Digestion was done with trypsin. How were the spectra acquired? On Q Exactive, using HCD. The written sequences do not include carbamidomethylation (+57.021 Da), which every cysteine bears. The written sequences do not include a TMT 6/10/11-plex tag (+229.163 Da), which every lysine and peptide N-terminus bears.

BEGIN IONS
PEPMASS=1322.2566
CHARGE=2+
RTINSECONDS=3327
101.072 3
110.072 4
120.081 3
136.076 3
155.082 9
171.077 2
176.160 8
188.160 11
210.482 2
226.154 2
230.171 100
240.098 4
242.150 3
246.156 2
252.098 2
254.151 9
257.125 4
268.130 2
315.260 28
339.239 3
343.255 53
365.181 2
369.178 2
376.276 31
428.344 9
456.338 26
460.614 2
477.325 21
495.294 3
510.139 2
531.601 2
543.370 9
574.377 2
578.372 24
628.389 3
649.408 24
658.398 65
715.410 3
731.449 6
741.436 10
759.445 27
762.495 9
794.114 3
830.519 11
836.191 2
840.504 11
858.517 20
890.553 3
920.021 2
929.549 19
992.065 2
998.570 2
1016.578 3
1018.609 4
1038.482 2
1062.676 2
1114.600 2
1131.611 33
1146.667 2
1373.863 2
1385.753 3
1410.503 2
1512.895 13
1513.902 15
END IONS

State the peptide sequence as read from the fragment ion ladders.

Neutral mass 2642.499 Da (precursor m/z 1322.2566, 2+).

The y ladder begins at 19.018 (water plus a proton) and is read from the C-terminus:
y1 376.276: +357.258 = K(+229.16)
y2 477.325: +101.049 = T
y3 578.372: +101.047 = T
y4 649.408: +71.036 = A
y5 762.495: +113.087 = L/I
y6 890.553: +128.058 = Q
y7 1018.609: +128.056 = Q
y8 1146.667: +128.058 = Q
y ion 1512.895: +366.228 = a stretch that the mass alone does not identify
Remainder from the last y ion to MH+: 1130.61 = a stretch that the mass alone does not identify

b ladder from the N-terminus, baseline proton = 1.007:
b1 343.255: +342.248 = L/I with the terminal +229.16
b2 456.338: +113.083 = L/I
b3 543.370: +87.032 = S
b4 658.398: +115.028 = D
b5 759.445: +101.047 = T
b6 858.517: +99.072 = V
b7 929.549: +71.032 = A
b8 1016.578: +87.029 = S
b9 1131.611: +115.033 = D

These steps get as far as LLSDTVASD(366.228 Da)QQQLATTK, leaving the gaps open. Leu and Ile weigh the same, so both are written L.

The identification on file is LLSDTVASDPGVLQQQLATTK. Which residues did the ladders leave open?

366.228: PGVL, 366.227 by calculation
Its calculated mass is 2642.490 Da, and the precursor gives 2642.499.

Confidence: 99%
Fragment matches:
Imm-Q	101.07
PG internal	155.08
whole tag	230.17
LQ internal	242.15
PGV internal	254.15
QQ internal	257.13
a1	315.26
b1	343.26
DPGV internal	369.18
y1	376.28
a2	428.34
b2	456.34
y2	477.33
PGVLQ internal	495.29
b3	543.37
y3	578.37
y4	649.41
b4	658.40
a5	731.45
b5-H2O	741.44
b5	759.45
y5	762.50
a6	830.52
b6-H2O	840.50
b6	858.52
y6	890.55
b7	929.55
b8-H2O	998.57
b8	1016.58
y7	1018.61
b9	1131.61
y8	1146.67
y12	1512.90
y12 13C	1513.90